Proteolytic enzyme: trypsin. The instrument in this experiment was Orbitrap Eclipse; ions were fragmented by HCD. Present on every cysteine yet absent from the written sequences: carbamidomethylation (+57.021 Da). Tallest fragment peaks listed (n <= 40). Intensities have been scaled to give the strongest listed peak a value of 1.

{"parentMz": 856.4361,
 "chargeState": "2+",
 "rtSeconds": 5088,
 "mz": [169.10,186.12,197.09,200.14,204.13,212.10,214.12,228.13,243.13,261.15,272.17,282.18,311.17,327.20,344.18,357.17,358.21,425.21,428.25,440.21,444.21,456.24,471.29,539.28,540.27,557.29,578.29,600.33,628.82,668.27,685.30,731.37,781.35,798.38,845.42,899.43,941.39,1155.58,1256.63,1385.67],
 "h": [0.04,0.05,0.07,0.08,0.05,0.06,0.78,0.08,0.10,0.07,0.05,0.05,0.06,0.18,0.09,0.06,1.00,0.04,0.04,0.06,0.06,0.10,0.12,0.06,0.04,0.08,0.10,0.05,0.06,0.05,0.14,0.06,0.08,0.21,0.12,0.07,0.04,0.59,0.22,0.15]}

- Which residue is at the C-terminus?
  Lysine, i.e. K.

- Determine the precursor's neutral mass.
  The m/z less the proton mass (1.00728), all multiplied by 2, is 1710.858 Da.

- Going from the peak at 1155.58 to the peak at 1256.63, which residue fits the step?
  That is a gap of 101.05, so it matches threonine (T) (residue mass 101.05).

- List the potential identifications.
  - VNIETPNVNMEIPGGK (confidence 99%)

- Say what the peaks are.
    186.12 a2
  197.09 b2-NH3
  200.14 NI-CO internal
  204.13 y2
  212.10 PN internal
  214.12 b2
  228.13 NI internal
  243.13 IE internal
  261.15 y3
  311.17 PNV internal
  327.20 b3
  344.18 IET internal
  357.17 NIE internal
  358.21 y4
  425.21 PNVN internal
  428.25 a4
  456.24 b4
  471.29 y5
  539.28 b5-H2O
  557.29 b5
  578.29 y11²⁺
  600.33 y6
  628.82 y12²⁺
  685.30 PNVNME internal
  731.37 y7
  845.42 y8
  1155.58 y11
  1256.63 y12
  1385.67 y13

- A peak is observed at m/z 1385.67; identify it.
  You are looking at y13 at m/z 1385.67, which corresponds to the last 13 residues (ETPNVNMEIPGGK), charge 1+.

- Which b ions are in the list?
  b2, b3, b4 and b5.

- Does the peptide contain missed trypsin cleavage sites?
  Zero missed sites.

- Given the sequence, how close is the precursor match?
  The error is -2.0 ppm, given a calculated m/z of 856.4378.